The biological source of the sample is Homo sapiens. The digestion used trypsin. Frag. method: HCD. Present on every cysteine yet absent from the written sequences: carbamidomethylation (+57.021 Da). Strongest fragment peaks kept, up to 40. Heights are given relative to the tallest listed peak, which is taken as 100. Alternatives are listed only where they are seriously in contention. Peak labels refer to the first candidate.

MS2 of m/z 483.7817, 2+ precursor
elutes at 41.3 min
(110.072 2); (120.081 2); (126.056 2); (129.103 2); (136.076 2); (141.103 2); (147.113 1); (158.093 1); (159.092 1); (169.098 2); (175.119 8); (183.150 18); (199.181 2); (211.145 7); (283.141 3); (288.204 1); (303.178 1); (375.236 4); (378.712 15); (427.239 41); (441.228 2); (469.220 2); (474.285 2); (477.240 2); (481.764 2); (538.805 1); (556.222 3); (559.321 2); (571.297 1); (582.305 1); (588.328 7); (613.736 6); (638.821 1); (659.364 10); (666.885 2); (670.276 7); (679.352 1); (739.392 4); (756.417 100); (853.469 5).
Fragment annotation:
| m/z | ion |
|---|---|
| 175.119 | y1+ |
| 288.204 | y2+ |
| 474.285 | y3+ |
| 588.328 | y4+ |
| 659.364 | y5+ |
| 756.417 | y6+ |
| 378.712 | y6++ |
| 853.469 | y7+ |
| 427.239 | y7++ |
| 211.145 | b2+ |
| 679.352 | b6+ |
| 158.093 | y1-NH3+ |
| 571.297 | y4-NH3+ |
| 739.392 | y6-NH3+ |
| 183.150 | a2+ |
| 141.103 | int PA-CO |
| 169.098 | int PA |
| 283.141 | int PAN |
| 469.220 | int PANW |
| 582.305 | int PANWL |
| 159.092 | immonium W |
Sequences that fit:
1) LPPANWLR - near certain, 99%
Modified residues: none
Molecular formula: C46H71N13O10
Theoretical neutral mass: 965.5447 Da
Intensity explained: 83%
Bonds covered: 7 of 7
Protein: Erythroid differentiation-related factor 1 (EDRF1, Q3B7T1)
Position in protein: 75-82
Measured neutral mass: 965.549 Da
Order not shown by the fragments: none